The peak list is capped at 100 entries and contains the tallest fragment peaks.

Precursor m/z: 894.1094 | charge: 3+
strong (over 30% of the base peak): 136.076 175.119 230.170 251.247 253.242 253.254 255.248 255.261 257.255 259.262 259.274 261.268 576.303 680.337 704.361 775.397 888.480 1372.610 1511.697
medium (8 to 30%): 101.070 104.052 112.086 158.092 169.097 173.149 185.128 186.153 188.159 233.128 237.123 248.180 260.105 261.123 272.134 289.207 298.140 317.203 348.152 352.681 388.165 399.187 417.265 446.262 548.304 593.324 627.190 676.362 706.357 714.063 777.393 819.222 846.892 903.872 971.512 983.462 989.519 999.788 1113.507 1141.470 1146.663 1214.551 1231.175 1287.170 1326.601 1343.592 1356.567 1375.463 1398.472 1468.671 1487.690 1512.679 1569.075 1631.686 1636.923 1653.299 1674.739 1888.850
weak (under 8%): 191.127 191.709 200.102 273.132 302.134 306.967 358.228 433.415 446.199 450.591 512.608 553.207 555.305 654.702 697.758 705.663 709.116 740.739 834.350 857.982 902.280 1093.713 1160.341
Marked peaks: 775.397 = b5, 704.361 = b4, 680.337 = y6, 230.170 = intact tag, 136.076 = imm Y, 576.303 = b3, 1511.697 = y13-NH3, 888.480 = b6, 175.119 = y1, 317.203 = b1, 289.207 = a1, 101.070 = imm Q, 971.512 = b7-H2O, 298.140 = internal PAE, 399.187 = internal PAET, 548.304 = a3, 104.052 = imm M, 676.362 = a4, 417.265 = a2, 1113.507 = y9-NH3, 158.092 = y1-NH3, 388.165 = internal QMQ, 112.086 = imm R-NH3, 302.134 = internal AET
Best hit: (+229.16)-SQMQAITYPAETMYRPYSASR
P(correct): 0.90
PTMs: a TMT 6/10/11-plex tag on the N-terminus
Molecular formula: C114[13C]4H183N30[15N]O36S2
Bond coverage: 7 of 20
Protein: Uncharacterized protein (MGAL_10B078182, A0A8B6EXX3)
Protein positions: 249-269
Species: Mytilus galloprovincialis
Neutral mass: 2679.306 Da

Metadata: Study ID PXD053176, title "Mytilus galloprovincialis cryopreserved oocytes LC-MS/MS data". Sample source (organism): Mytilus galloprovincialis. Experimental condition: material: oocytes; multiplexed conditions: seawater control, DMSO 1.5 M, ethylene glycol 1.5 M, each cryoprotectant with flash freezing or monitored slow freezing; fraction: 6. Digestion of the proteins employed trypsin. These spectra were measured on LTQ Orbitrap Elite.